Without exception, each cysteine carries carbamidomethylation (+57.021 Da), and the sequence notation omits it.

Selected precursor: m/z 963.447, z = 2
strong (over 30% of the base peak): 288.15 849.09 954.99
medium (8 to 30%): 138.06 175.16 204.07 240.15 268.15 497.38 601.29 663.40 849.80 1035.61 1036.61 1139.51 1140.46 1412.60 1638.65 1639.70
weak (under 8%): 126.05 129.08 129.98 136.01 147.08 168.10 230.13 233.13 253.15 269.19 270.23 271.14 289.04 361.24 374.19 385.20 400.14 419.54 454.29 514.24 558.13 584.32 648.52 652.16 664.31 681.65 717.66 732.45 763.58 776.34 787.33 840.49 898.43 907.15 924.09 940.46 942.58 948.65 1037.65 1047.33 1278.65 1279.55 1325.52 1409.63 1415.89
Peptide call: NDGSQERPYFMSPELR
Match confidence: secure, 99%
Close rivals: -
Modified residues: none | Molecular formula: C82H124N24O28S | Calculated mass: 1924.8738 Da | Bond coverage: 11 of 15 | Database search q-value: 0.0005 | Measured neutral mass: 1924.879 Da | Stretches of unproven order: N1-D2, Q5-E6, P8-Y9, P13-E14
Assigned peaks:
849.09 → y14++
288.15 → y2
1139.51 → y9
175.16 → y1
1140.46 → y9 isotope
1639.70 → y13
1412.60 → b12
663.40 → b11++
1638.65 → b14
601.29 → y5
787.33 → b7
271.14 → y2-NH3
514.24 → y4
648.52 → y10++
400.14 → y3-NH3
584.32 → y5-NH3
732.45 → y6
374.19 → b4
230.13 → b2
1325.52 → b11
1278.65 → y10-NH3
1047.33 → b9
1279.55 → y10-NH3 isotope
136.01 → immonium Y

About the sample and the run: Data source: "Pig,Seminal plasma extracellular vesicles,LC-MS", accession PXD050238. The sample was obtained from Sus scrofa domesticus. Conditions of this sample: strain: Yorkshire; material: seminal plasma extracellular vesicles; extract: ultracentrifugation-isolated vesicles, urea lysis, FASP trypsin digest. Digestion of the proteins employed trypsin. The fragmentation method was HCD, and the measurements were made on Orbitrap Fusion. Fragment m/z values are accurate only to about 0.5.